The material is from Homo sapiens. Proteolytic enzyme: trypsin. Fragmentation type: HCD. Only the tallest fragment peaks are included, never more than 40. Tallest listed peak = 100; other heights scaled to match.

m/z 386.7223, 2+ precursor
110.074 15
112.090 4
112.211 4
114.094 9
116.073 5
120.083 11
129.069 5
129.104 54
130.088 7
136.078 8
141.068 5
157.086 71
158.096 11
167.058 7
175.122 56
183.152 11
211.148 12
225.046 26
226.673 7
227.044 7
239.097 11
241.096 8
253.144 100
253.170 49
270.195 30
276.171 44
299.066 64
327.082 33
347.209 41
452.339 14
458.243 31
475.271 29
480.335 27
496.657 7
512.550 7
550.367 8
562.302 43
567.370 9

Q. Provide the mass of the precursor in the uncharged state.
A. The calculation (m/z − 1.00728) × 2 returns 771.430 Da.

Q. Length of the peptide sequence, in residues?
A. Its length is 7 residues.

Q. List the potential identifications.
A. PLSQATR [0.99]

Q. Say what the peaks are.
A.
ion	m/z
y1	175.122
y2	276.171
y3	347.209
y4	475.271
y5	562.302
b2	211.148
y1-17	158.096
y4-17	458.243
a2	183.152
immonium R-17	112.090

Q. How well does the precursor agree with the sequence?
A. Error in ppm: +7.9 (calculated m/z 386.7192).

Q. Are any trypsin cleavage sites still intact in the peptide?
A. The peptide contains none.

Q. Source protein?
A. Coiled-coil domain-containing protein R3HCC1L (R3HCC1L, Q7Z5L2), residues 707 to 713.